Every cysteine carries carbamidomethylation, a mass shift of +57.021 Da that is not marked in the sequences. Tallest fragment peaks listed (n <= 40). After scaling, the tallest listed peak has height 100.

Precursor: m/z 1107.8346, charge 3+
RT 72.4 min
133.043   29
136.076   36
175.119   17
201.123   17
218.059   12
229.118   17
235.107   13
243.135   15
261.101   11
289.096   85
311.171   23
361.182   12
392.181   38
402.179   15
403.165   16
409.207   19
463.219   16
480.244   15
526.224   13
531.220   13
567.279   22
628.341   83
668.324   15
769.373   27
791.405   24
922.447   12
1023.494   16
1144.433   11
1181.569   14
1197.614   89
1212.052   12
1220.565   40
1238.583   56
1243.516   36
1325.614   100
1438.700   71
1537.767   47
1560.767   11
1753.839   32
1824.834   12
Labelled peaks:
| m/z | ion |
|---|---|
| 409.207 | y3 +FN[+0.9840]K |
| 480.244 | y4 +A |
| 567.279 | y5 +S |
| 668.324 | y6 +T |
| 769.373 | y7 +T |
| 1197.614 | y11 |
| 1220.565 | y22^2 |
| 289.096 | b3 +AGC |
| 402.179 | b4 +L |
| 531.220 | b5 +E |
| 392.181 | y3-NH3 |
| 463.219 | y4-NH3 |
| 1212.052 | y22-NH3^2 |
| 261.101 | a3 |
| 403.165 | internal CLE |
| 526.224 | internal PQGQD |
| 133.043 | imm. C(cam) |
| 136.076 | imm. Y |
Rank 1: AGCLEYSTPQGQDCGHTYVPAFITTSAFN[+0.9840]K
Confidence: 90%
PTMs: deamidation on N29
Calculated monoisotopic mass: 3320.4754 Da
Intensity explained: 44%
From protein: Somatomedin-B and thrombospondin type-1 domain-containing protein (SBSPON, Q8IVN8)
Protein positions: 119-148
Observed mass: 3320.482 Da

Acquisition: Organism of origin: Homo sapiens. Digested with trypsin. The fragmentation method was HCD.